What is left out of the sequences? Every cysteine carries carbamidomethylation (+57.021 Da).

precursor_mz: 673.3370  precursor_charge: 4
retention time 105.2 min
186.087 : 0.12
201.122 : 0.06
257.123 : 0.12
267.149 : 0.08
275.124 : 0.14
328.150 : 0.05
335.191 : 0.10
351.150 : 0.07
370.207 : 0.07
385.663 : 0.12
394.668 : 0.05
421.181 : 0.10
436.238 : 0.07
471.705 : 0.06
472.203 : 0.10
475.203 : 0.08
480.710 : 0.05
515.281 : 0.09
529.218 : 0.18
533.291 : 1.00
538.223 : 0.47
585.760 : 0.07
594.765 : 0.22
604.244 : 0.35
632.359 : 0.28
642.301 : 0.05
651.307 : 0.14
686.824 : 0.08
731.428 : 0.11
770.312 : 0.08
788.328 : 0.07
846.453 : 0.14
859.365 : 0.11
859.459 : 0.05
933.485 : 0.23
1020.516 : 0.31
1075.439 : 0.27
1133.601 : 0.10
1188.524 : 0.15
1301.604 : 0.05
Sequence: HHAEEPSATDLLAGQLSSDVVPTSTK
Certainty: 0.99
Mods: none | Formula: C114H184N32O43 | Precursor error: -0.2 ppm | Bonds covered: 20 of 25 | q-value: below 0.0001 | Protein: Calpastatin (cast, A0A671UB59) | Location: 1034-1059 | Neutral mass: 2689.319 Da
Fragment matches:
186.087 : 0.12 internal GQ
201.122 : 0.06 internal LS
257.123 : 0.12 internal AGQ
267.149 : 0.08 y5(2+)
275.124 : 0.14 b2
328.150 : 0.05 b3-H2O
335.191 : 0.10 y3
351.150 : 0.07 b6(2+)
370.207 : 0.07 internal LAGQ
385.663 : 0.12 b7-H2O(2+)
394.668 : 0.05 b7(2+)
421.181 : 0.10 b8-H2O(2+)
436.238 : 0.07 y4
471.705 : 0.06 b9-H2O(2+)
472.203 : 0.10 internal PSATD
475.203 : 0.08 b4
480.710 : 0.05 b9(2+)
515.281 : 0.09 y5-H2O
529.218 : 0.18 b10-H2O(2+)
533.291 : 1.00 y5
538.223 : 0.47 b10(2+)
585.760 : 0.07 b11-H2O(2+)
594.765 : 0.22 b11(2+)
604.244 : 0.35 b5
632.359 : 0.28 y6
642.301 : 0.05 b12-H2O(2+)
651.307 : 0.14 b12(2+)
686.824 : 0.08 b13(2+)
731.428 : 0.11 y7
770.312 : 0.08 b7-H2O
788.328 : 0.07 b7
846.453 : 0.14 y8
859.365 : 0.11 b8
859.459 : 0.05 ?
933.485 : 0.23 y9
1020.516 : 0.31 y10
1075.439 : 0.27 b10
1133.601 : 0.10 y11
1188.524 : 0.15 b11
1301.604 : 0.05 b12

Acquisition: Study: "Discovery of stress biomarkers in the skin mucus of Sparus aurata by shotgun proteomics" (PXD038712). Derived from Sparus aurata. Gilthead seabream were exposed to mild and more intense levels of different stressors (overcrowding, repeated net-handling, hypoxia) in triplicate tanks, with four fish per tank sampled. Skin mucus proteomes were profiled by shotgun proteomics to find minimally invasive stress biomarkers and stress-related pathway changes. The peptides come from proteins digested with trypsin. Acquisition was done on Q Exactive.